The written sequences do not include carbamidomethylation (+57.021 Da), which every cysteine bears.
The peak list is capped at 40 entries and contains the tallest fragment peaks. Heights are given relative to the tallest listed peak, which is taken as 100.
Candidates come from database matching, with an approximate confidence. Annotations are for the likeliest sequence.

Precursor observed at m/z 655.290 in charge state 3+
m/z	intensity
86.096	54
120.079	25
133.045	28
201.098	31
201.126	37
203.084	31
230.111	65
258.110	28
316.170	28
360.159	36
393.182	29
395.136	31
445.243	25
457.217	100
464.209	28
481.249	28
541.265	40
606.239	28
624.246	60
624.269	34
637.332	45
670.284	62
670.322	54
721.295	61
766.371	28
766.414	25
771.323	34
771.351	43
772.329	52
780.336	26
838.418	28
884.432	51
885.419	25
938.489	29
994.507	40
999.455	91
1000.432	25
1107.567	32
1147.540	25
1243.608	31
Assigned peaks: [(670.284, "y(5)"), (771.323, "y(6) +T"), (884.432, "y(7) +L"), (999.455, "y(8) +D"), (230.111, "b(2) +TQ"), (393.182, "b(3) +Y"), (464.209, "b(4) +A"), (624.246, "b(5) +C"), (721.295, "b(6) +P"), (606.239, "b(5)-H2O"), (395.136, "internal YAC"), (86.096, "L/I immonium"), (120.079, "F immonium")]
Possible peptides:
#1 TQYACPPFDLTECSFK [0.99]
Intensity explained: 39% | Bond coverage: 9 of 15

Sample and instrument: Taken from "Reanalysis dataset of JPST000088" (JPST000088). Derived from Homo sapiens. Proteolytic enzyme: trypsin. Instrument used: TripleTOF 5600.